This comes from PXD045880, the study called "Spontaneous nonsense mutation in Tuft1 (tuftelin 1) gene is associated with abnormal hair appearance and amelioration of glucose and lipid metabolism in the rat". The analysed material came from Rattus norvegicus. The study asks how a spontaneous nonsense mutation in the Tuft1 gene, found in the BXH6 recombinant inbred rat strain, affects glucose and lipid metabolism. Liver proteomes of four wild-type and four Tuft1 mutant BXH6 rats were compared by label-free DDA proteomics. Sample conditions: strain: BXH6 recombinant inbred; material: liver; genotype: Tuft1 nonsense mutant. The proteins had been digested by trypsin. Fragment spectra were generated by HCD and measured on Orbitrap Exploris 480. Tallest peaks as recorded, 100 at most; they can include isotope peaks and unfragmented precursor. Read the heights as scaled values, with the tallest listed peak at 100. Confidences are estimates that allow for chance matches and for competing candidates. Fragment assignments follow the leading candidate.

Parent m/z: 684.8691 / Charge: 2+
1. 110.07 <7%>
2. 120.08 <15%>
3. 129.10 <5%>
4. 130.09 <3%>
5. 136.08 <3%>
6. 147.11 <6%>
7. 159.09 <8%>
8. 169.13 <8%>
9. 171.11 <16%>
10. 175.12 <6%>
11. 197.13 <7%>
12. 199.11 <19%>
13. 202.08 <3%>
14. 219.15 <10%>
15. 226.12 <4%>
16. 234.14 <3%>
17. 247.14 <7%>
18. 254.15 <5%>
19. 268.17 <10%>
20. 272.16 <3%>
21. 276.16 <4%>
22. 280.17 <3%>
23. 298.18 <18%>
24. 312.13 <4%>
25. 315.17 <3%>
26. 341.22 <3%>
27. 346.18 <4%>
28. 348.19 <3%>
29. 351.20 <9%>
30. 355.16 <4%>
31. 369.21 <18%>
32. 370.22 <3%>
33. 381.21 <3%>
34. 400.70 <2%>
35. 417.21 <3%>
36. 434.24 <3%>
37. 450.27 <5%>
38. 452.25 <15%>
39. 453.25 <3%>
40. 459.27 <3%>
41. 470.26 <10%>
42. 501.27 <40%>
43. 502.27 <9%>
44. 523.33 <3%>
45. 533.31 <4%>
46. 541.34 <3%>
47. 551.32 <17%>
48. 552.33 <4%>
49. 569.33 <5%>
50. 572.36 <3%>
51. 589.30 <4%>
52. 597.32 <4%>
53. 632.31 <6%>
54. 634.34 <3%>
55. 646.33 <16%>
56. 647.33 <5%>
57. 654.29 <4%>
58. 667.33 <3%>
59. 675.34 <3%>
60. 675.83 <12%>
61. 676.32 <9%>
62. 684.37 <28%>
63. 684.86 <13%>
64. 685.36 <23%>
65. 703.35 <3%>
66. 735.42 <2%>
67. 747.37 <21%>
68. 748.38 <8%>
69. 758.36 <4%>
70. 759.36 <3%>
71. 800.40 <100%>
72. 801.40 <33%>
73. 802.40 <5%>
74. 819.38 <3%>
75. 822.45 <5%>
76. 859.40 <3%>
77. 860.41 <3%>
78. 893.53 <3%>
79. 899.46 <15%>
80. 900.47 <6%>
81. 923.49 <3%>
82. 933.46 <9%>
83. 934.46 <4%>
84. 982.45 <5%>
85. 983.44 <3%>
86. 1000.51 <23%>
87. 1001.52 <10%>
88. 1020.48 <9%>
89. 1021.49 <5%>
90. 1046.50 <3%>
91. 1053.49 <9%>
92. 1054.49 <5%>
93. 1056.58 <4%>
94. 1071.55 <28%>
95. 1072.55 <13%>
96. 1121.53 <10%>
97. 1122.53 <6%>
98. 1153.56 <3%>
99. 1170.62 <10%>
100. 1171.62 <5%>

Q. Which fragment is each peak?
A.
| m/z | ion |
|---|---|
| 147.11 | y1 |
| 276.16 | y2 |
| 501.27 | y4 |
| 632.31 | y5 |
| 703.35 | y6 |
| 800.40 | y7 |
| 400.70 | y7^2+ |
| 899.46 | y8 |
| 1000.51 | y9 |
| 1071.55 | y10 |
| 1170.62 | y11 |
| 634.34 | y12^2+ |
| 199.11 | b2 |
| 298.18 | b3 |
| 369.21 | b4 |
| 470.26 | b5 |
| 569.33 | b6 |
| 129.10 | y1-18 |
| 130.09 | y1-17 |
| 280.17 | b3-18 |
| 351.20 | b4-18 |
| 452.25 | b5-18 |
| 551.32 | b6-18 |
| 171.11 | a2 |
| 341.22 | a4 |
| 541.34 | a6 |
| 684.86 | parent^2+ |
| 169.13 | internal PV-28 |
| 197.13 | internal PV |
| 226.12 | internal PQ |
| 254.15 | internal VAT-18 |
| 268.17 | internal PVA |
| 272.16 | internal VAT |
| 654.29 | internal PAMPQE |
| 370.22 | b4 isotope |
| 453.25 | b5-18 isotope |
| 502.27 | y4 isotope |
| 801.40 | y7 isotope |
| 802.40 | y7 2nd isotope |
| 900.47 | y8 isotope |
| 1001.52 | y9 isotope |
| 1072.55 | y10 isotope |
| 1171.62 | y11 isotope |

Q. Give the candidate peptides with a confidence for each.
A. TPVATVPAMPQEK
P(correct): 99%